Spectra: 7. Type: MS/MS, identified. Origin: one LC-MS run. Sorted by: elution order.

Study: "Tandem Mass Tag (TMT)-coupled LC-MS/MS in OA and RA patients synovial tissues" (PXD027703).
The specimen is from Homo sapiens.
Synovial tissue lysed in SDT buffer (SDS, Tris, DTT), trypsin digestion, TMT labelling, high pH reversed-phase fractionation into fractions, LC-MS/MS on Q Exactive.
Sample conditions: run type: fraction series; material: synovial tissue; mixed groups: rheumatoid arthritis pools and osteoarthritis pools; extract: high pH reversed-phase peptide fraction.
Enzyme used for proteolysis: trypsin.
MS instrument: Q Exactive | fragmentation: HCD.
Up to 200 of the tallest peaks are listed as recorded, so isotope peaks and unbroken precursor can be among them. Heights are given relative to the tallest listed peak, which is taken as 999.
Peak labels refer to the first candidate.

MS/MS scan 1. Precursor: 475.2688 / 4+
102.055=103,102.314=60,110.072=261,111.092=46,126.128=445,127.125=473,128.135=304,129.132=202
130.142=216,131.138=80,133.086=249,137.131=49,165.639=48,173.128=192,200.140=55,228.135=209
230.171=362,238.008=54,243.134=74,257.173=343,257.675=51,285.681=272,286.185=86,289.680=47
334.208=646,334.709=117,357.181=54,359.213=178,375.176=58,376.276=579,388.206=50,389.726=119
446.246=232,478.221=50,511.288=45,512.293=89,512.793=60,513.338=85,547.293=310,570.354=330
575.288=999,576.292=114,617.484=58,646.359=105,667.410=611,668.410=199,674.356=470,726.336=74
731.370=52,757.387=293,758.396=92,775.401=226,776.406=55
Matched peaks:
102.055 imm(E)
110.072 imm(H)
126.128 reporter ion
127.125 reporter ion
128.135 reporter ion
129.132 reporter ion
130.142 reporter ion
131.138 reporter ion
228.135 int GGL
230.171 whole tag
243.134 int LE
257.173 y2++
257.675 y2++ isotope
285.681 y3++
286.185 y3++ isotope
334.208 y4++
334.709 y4++ isotope
359.213 b1
376.276 y1
389.726 y5-H2O++
446.246 b2
512.293 y8++
512.793 y8++ isotope
513.338 y2
547.293 a3
570.354 y3
575.288 b3
576.292 b3 isotope
646.359 a4
667.410 y4
668.410 y4 isotope
674.356 b4
757.387 b5-H2O
758.396 b5-H2O isotope
775.401 b5
776.406 b5 isotope
Putative peptide: (tmt)-ESEVTVGGLEPGHK(tmt) isolated at M+1
Est. probability: 99%
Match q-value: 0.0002 | Protein match: Tenascin-X (TNXB, P22105) | Protein positions: 1422-1435

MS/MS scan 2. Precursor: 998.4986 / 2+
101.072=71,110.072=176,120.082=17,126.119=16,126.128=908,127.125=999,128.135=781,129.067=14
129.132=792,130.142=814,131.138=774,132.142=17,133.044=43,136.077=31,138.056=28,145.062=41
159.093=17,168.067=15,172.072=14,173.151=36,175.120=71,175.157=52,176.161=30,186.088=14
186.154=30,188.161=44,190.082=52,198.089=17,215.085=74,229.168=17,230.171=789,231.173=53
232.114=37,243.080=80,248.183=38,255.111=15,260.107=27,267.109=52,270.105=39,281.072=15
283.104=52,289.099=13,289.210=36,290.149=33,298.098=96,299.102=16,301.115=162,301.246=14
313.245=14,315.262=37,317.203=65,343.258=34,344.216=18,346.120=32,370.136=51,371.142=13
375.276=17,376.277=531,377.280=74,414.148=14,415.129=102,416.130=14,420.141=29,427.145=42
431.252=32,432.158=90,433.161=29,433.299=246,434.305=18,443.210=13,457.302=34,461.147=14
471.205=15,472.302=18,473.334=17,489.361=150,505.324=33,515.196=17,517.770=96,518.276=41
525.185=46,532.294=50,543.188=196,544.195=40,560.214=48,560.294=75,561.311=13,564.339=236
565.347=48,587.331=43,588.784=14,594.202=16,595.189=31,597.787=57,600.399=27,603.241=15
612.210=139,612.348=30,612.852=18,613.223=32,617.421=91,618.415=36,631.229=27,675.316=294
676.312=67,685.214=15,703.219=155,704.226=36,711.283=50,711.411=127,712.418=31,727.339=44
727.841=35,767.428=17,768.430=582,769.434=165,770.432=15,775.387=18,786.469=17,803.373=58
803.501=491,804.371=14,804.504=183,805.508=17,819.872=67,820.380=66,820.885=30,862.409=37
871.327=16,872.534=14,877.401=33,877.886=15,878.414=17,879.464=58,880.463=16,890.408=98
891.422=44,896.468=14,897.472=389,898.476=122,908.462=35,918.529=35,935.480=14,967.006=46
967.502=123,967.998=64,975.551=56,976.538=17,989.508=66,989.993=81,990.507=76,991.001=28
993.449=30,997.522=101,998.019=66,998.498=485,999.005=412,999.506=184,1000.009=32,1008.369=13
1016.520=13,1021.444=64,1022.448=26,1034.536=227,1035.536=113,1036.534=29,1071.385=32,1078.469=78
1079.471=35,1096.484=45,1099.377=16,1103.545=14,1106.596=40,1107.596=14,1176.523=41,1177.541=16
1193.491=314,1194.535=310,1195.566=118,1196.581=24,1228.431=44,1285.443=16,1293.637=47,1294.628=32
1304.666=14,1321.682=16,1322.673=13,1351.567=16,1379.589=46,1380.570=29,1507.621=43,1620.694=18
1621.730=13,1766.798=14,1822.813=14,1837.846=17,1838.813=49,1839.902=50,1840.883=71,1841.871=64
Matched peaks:
101.072 imm(Q)
126.119 reporter ion
126.128 reporter ion
127.125 reporter ion
128.135 reporter ion
129.132 reporter ion
130.142 reporter ion
131.138 reporter ion
132.142 reporter ion isotope
159.093 imm(W)
230.171 whole tag
231.173 whole tag isotope
289.210 a1
317.203 b1
376.277 y1
377.280 y1 isotope
431.252 b2
489.361 y2
532.294 a3
560.294 b3
600.399 y3-NH3
617.421 y3
675.316 b4
786.469 y4-NH3
803.373 b5
803.501 y4
804.371 b5 isotope
804.504 y4 isotope
805.508 y4 2nd isotope
862.409 a6
890.408 b6
918.529 y5
975.551 y6
989.508 precursor-H2O++
989.993 precursor-NH3++
993.449 a7
998.498 precursor++
999.005 precursor++ isotope
999.506 precursor++ 2nd isotope
1000.009 precursor++ 3rd isotope
1021.444 b7
1022.448 b7 isotope
1078.469 b8
1079.471 b8 isotope
1106.596 y7
1107.596 y7 isotope
1193.491 b9
1304.666 y9-NH3
1321.682 y9
1379.589 b10
1507.621 b11
1620.694 b12
Putative peptide: (tmt)-SNEDQSMGN(deam)WQIK(tmt)
Est. probability: 99%
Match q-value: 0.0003 | Protein match: Prelamin-A/C (LMNA, P02545) | Protein positions: 458-470

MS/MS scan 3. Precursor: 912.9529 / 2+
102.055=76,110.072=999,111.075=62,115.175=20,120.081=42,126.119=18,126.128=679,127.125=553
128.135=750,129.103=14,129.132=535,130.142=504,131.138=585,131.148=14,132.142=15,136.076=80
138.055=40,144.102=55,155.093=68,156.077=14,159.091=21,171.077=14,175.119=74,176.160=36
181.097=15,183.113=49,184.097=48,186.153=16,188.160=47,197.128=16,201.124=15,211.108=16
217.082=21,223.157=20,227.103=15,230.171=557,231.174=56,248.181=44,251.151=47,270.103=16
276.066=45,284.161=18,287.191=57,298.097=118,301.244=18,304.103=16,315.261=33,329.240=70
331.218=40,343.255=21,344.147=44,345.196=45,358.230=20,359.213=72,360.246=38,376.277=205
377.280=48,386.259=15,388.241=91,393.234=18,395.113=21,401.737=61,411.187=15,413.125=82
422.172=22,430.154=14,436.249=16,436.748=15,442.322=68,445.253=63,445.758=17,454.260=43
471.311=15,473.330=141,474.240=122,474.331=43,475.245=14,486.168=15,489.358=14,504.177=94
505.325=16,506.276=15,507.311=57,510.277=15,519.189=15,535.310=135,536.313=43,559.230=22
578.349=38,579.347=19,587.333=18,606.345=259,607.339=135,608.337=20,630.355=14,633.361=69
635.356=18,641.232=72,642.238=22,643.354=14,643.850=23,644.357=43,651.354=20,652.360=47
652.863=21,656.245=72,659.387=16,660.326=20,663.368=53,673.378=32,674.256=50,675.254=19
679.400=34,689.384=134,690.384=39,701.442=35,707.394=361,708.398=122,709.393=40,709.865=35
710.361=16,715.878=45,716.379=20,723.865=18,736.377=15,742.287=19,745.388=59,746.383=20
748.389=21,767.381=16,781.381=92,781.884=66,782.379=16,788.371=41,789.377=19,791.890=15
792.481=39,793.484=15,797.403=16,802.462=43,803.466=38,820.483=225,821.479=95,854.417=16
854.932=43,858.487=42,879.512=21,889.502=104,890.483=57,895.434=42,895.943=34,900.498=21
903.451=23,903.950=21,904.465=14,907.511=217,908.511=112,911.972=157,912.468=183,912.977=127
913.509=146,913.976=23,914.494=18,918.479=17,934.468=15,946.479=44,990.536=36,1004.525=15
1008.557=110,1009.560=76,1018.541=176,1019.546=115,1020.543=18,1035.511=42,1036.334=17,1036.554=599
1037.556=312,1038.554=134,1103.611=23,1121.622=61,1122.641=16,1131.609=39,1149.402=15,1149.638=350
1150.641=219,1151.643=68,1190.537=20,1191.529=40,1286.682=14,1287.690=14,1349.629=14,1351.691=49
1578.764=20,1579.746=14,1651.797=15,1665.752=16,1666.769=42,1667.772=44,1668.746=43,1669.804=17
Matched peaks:
102.055 imm(E)
126.119 reporter ion
126.128 reporter ion
127.125 reporter ion
128.135 reporter ion
129.132 reporter ion
130.142 reporter ion
131.138 reporter ion
131.148 reporter ion
132.142 reporter ion isotope
159.091 imm(W)
230.171 whole tag
231.174 whole tag isotope
331.218 a1
359.213 b1
376.277 y1
377.280 y1 isotope
473.330 y2
474.240 b2
474.331 y2 isotope
475.245 b2 isotope
633.361 y3
660.326 b3
748.389 y4
788.371 b4
789.377 b4 isotope
934.468 y5
1035.511 y6
1190.537 b7
Putative peptide: (tmt)-EDWQTWDC(cam)PK(tmt) isolated at M+2
Est. probability: 90%
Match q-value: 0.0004 | Protein match: Prolyl endopeptidase FAP (FAP, Q12884) | Protein positions: 325-334

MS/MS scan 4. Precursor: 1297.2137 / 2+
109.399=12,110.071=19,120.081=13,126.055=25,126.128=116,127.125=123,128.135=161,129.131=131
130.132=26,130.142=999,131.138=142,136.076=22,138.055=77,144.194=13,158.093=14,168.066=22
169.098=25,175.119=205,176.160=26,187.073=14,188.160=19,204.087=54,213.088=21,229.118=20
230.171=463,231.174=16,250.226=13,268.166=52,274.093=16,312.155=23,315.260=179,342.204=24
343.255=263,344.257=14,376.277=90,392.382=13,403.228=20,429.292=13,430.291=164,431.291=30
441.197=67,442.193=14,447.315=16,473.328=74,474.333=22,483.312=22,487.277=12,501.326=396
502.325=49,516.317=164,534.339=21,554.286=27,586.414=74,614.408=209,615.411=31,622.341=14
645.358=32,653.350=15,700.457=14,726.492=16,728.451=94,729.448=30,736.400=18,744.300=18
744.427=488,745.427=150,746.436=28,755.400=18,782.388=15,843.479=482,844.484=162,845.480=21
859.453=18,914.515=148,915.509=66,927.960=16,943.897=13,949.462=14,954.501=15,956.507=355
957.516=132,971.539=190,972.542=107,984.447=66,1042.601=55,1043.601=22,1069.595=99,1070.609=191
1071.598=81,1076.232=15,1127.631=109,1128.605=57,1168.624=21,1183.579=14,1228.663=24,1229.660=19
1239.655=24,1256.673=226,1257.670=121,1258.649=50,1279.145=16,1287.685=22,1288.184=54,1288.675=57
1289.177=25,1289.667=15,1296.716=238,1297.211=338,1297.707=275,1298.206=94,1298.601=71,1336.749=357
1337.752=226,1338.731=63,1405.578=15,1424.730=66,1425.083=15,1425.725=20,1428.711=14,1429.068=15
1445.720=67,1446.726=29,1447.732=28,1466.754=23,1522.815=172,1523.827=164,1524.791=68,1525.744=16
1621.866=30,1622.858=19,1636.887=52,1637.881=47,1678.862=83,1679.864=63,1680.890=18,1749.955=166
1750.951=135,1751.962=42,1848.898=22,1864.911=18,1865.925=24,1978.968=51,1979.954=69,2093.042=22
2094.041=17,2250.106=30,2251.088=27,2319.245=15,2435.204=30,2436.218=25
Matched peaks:
126.128 reporter ion
127.125 reporter ion
128.135 reporter ion
129.131 reporter ion
130.132 reporter ion
130.142 reporter ion
131.138 reporter ion
158.093 y1-NH3
169.098 int PA
175.119 y1
187.073 int DA
213.088 int PD
229.118 int VE
230.171 whole tag
231.174 whole tag isotope
268.166 int PAV
312.155 int PDV
315.260 a1
342.204 int VEI
343.255 b1
344.257 b1 isotope
403.228 y3
430.291 b2
431.291 b2 isotope
441.197 int PDVE
473.328 a3
474.333 a3 isotope
483.312 b3-H2O
501.326 b3
502.325 b3 isotope
516.317 y4
554.286 int PDVEI
586.414 a4
614.408 b4
615.411 b4 isotope
645.358 y5
653.350 int PDVEIV
700.457 a5
728.451 b5
729.448 b5 isotope
744.427 y6
745.427 y6 isotope
746.436 y6 2nd isotope
843.479 b6
844.484 b6 isotope
845.480 b6 2nd isotope
859.453 y7
914.515 b7
956.507 y8
957.516 y8 isotope
971.539 b8
972.542 b8 isotope
1069.595 y9
1070.609 b9
1127.631 b10
1239.655 b11-NH3
1256.673 b11
1257.670 b11 isotope
1296.716 precursor++
1297.211 precursor++ isotope
1297.707 precursor++ 2nd isotope
1298.206 precursor++ 3rd isotope
1336.749 y12
1337.752 y12 isotope
1522.815 y14
1523.827 y14 isotope
1749.955 y17
1750.951 y17 isotope
1751.962 y17 2nd isotope
Putative peptide: (tmt)-ISAINDAGVGEPAVIPDVEIVER isolated at M+1
Est. probability: 99%
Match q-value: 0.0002 | Protein match: Titin (TTN, Q8WZ42) | Protein positions: 21675-21697

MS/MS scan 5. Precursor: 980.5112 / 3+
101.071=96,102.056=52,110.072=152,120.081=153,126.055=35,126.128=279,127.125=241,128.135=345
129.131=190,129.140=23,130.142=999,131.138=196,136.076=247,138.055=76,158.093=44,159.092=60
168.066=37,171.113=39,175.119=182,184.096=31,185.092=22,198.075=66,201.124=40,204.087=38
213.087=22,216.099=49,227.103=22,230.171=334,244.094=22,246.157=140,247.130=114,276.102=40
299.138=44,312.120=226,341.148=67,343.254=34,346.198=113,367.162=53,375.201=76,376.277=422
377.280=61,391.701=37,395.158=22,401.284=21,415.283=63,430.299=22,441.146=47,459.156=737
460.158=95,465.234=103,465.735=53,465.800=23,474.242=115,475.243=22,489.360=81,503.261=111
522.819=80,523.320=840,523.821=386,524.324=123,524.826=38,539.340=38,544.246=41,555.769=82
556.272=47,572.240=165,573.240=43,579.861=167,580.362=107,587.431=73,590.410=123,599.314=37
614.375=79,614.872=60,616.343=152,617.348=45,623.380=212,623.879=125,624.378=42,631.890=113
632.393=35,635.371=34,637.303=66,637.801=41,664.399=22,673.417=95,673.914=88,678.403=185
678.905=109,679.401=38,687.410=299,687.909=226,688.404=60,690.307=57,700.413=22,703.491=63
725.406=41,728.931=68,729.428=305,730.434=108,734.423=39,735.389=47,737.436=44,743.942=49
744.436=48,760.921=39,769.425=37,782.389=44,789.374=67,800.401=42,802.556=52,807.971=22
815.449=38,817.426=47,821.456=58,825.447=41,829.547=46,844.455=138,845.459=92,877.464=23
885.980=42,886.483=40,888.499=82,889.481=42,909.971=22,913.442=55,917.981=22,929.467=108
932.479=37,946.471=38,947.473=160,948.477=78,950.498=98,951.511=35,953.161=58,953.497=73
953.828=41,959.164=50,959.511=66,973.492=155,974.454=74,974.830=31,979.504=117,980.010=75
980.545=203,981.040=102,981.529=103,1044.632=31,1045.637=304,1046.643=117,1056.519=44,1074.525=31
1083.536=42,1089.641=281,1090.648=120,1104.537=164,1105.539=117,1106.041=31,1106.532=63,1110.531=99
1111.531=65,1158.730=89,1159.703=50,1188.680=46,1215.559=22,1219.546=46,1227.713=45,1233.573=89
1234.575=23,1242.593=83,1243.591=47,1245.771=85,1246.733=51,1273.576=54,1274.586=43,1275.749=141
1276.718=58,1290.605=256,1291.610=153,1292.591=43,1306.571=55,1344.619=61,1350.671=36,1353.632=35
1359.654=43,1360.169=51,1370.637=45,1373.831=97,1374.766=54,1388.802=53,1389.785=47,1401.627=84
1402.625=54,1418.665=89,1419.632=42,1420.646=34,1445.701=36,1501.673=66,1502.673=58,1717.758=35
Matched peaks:
101.071 imm(Q)
102.056 imm(E)
126.128 reporter ion
127.125 reporter ion
128.135 reporter ion
129.131 reporter ion
129.140 reporter ion
130.142 reporter ion
131.138 reporter ion
158.093 y1-NH3
175.119 y1
230.171 whole tag
246.157 y2
375.201 y3
415.283 b3++
503.261 y4
523.320 b5++
523.821 b5++ isotope
524.324 b5++ 2nd isotope
524.826 b5++ 3rd isotope
579.861 b6++
580.362 b6++ isotope
587.431 b1
599.314 y5-NH3
614.375 b7-H2O++
614.872 b7-H2O++ isotope
616.343 y5
617.348 y5 isotope
623.380 b7++
623.879 b7++ isotope
624.378 b7++ 2nd isotope
678.403 b8-H2O++
678.905 b8-H2O++ isotope
679.401 b8-H2O++ 2nd isotope
687.410 b8++
687.909 b8++ isotope
729.428 y6
730.434 y6 isotope
760.921 b9++
829.547 b3
844.455 y7
845.459 y7 isotope
917.981 b12++
973.492 y8
1045.637 b5
1046.643 b5 isotope
1104.537 y9
1105.539 y9 isotope
1158.730 b6
1215.559 y10-H2O
1233.573 y10
1234.575 y10 isotope
1273.576 y11-NH3
1274.586 y11-NH3 isotope
1290.605 y11
1291.610 y11 isotope
1401.627 y12-NH3
1402.625 y12-NH3 isotope
1418.665 y12
Putative peptide: (tmt)-K(tmt)LETDISQM(ox)QGEMEDILQEAR isolated at M+1
Est. probability: 99%
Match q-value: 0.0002 | Protein match: Myosin-2 (MYH2, Q9UKX2) | Protein positions: 1735-1755

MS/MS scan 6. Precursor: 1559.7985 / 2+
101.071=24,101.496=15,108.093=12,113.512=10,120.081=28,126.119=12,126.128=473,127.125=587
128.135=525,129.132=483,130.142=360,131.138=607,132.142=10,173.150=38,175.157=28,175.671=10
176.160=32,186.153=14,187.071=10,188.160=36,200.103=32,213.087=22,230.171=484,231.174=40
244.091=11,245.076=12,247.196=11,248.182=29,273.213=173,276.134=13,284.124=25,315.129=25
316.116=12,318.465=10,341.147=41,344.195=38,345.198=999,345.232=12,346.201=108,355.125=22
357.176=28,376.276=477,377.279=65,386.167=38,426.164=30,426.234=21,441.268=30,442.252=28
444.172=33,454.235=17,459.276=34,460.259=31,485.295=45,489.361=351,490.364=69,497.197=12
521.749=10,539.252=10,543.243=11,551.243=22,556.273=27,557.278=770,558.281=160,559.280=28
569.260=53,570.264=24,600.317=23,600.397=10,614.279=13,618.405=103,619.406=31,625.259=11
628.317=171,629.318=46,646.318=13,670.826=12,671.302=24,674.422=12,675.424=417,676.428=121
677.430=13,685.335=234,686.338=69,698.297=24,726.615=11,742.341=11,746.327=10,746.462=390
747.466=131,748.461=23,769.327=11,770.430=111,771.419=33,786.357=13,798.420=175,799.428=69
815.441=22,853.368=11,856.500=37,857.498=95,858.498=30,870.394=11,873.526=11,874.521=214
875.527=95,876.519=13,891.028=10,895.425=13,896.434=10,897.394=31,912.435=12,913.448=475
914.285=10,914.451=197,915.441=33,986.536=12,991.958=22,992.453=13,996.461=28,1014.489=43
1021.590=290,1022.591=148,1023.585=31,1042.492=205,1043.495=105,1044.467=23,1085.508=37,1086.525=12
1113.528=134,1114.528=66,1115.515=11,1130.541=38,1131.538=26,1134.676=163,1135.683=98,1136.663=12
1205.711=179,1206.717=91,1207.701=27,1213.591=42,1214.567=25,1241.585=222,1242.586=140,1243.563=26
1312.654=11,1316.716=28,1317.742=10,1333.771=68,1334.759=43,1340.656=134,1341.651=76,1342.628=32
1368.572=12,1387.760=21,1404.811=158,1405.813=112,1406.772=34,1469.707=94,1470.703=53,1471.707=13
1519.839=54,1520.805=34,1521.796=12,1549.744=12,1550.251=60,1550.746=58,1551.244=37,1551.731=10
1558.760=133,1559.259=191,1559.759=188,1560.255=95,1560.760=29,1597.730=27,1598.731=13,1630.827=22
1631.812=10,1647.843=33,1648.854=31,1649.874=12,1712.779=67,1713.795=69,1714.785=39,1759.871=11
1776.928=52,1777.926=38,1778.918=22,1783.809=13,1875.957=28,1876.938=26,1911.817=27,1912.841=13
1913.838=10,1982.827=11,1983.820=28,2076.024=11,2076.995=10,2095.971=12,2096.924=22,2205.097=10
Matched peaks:
101.071 imm(Q)
120.081 imm(F)
126.119 reporter ion
126.128 reporter ion
127.125 reporter ion
128.135 reporter ion
129.132 reporter ion
130.142 reporter ion
131.138 reporter ion
132.142 reporter ion isotope
187.071 int DA
200.103 int AQ
213.087 int PD
230.171 whole tag
231.174 whole tag isotope
244.091 int QD
245.076 int DE
276.134 int FQ
284.124 int PDA
315.129 int QDA
316.116 int DEA
341.147 int PDAG
345.198 b1
346.201 b1 isotope
357.176 int QVE
376.276 y1
377.279 y1 isotope
386.167 int DAQA
442.252 b2
444.172 int DEAQ
460.259 int QALF
489.361 y2
490.364 y2 isotope
557.278 b3
558.281 b3 isotope
559.280 b3 2nd isotope
569.260 int PDAGID
570.264 int PDAGID isotope
600.317 a4
600.397 y3-H2O
618.405 y3
619.406 y3 isotope
628.317 b4
629.318 b4 isotope
675.424 y4
676.428 y4 isotope
677.430 y4 2nd isotope
685.335 b5
686.338 b5 isotope
746.462 y5
747.466 y5 isotope
770.430 a6
798.420 b6
799.428 b6 isotope
815.441 y13-H2O++
857.498 y6-NH3
858.498 y6-NH3 isotope
874.521 y6
875.527 y6 isotope
913.448 b7
914.451 b7 isotope
1014.489 a8
1021.590 y7
1022.591 y7 isotope
1042.492 b8
1043.495 b8 isotope
1113.528 b9
1114.528 b9 isotope
1134.676 y8
1135.683 y8 isotope
1205.711 y9
1206.717 y9 isotope
1213.591 a10
1241.585 b10
1242.586 b10 isotope
1312.654 a11
1333.771 y10
1340.656 b11
1341.651 b11 isotope
1404.811 y11
1405.813 y11 isotope
1469.707 b12
1470.703 b12 isotope
1471.707 b12 2nd isotope
1519.839 y12
1712.779 b14
1713.795 b14 isotope
1714.785 b14 2nd isotope
1776.928 y14
1777.926 y14 isotope
1778.918 y14 2nd isotope
1783.809 b15
Putative peptide: (tmt)-DPDAGIDEAQVEQDAQALFQAGELK(tmt) isolated at M+2
Est. probability: 99%
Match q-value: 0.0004 | Protein match: Annexin A5 (ANXA5, P08758) | Protein positions: 162-186

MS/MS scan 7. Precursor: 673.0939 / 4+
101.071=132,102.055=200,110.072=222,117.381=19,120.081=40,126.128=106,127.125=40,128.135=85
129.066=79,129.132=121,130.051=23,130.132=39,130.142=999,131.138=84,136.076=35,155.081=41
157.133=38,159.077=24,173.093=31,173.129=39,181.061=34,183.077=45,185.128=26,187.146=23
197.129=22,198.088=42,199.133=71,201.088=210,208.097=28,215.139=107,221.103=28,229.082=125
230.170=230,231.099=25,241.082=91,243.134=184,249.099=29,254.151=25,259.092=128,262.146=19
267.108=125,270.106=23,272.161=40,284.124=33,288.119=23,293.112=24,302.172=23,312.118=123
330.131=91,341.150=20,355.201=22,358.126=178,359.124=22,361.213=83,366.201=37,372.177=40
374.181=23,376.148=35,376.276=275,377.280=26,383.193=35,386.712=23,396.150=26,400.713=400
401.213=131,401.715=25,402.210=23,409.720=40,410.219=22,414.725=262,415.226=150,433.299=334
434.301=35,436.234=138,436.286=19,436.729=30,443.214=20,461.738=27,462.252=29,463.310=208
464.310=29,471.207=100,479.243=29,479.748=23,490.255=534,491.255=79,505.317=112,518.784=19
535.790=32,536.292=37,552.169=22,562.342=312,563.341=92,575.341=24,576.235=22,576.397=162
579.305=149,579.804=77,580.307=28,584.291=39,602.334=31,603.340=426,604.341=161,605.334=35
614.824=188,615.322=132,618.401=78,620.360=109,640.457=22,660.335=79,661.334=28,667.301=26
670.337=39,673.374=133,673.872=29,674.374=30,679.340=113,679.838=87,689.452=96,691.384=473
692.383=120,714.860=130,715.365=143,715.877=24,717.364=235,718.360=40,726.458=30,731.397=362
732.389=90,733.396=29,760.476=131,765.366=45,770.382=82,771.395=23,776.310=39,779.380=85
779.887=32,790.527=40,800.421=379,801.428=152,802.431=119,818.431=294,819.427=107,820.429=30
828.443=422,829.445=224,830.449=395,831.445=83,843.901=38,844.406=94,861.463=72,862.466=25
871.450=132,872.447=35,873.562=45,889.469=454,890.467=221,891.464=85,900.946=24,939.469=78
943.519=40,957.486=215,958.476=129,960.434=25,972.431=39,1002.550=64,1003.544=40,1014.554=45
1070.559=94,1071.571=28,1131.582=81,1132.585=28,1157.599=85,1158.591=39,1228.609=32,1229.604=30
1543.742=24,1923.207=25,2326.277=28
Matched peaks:
101.071 imm(Q)
102.055 imm(E)
110.072 imm(H)
126.128 reporter ion
127.125 reporter ion
128.135 reporter ion
129.132 reporter ion
130.132 reporter ion
130.142 reporter ion
131.138 reporter ion
157.133 int AL-CO
159.077 int SA
173.093 int EA-CO
183.077 int EA-H2O
185.128 int AL
201.088 int EA
215.139 int EL-CO
230.170 whole tag
231.099 int EE-CO
241.082 int EE-H2O
243.134 int EL
249.099 int EH-H2O
254.151 int SAL-H2O
259.092 int EE
267.108 int EH
270.106 int EAS-H2O
272.161 int SAL
288.119 int EAS
312.118 int EEA-H2O
330.131 int EEA
361.213 b1
372.177 int LEE
376.276 y1
377.280 y1 isotope
396.150 int EHE
414.725 y5++
415.226 y5++ isotope
433.299 y2
434.301 y2 isotope
443.214 int ALEE
462.252 a2
479.243 y6++
479.748 y6++ isotope
490.255 b2
491.255 b2 isotope
535.790 y7++
536.292 y7++ isotope
562.342 y3
563.341 y3 isotope
575.341 a3
579.305 y8++
579.804 y8++ isotope
580.307 y8++ 2nd isotope
603.340 b3
604.341 b3 isotope
614.824 y9++
615.322 y9++ isotope
670.337 y10-H2O++
673.374 y4-H2O
674.374 y4-H2O isotope
679.340 y10++
679.838 y10++ isotope
691.384 y4
692.383 y4 isotope
714.860 y11++
715.365 y11++ isotope
731.397 b4
770.382 y12-H2O++
779.380 y12++
779.887 y12++ isotope
800.421 b5-H2O
801.428 b5-H2O isotope
802.431 b5-H2O 2nd isotope
818.431 b5
819.427 b5 isotope
820.429 b5 2nd isotope
828.443 y5
829.445 y5 isotope
843.901 y13++
844.406 y13++ isotope
871.450 b6-H2O
872.447 b6-H2O isotope
889.469 b6
890.467 b6 isotope
891.464 b6 2nd isotope
939.469 y6-H2O
957.486 y6
1002.550 b7
1070.559 y7
1071.571 y7 isotope
1131.582 b8
1132.585 b8 isotope
1157.599 y8
Putative peptide: (tmt)-MELQSALEEAEASLEHEEGK(tmt) isolated at M+1
Est. probability: 99%
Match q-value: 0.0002 | Protein match: Myosin-7 (MYH7, P12883) | Protein positions: 1538-1557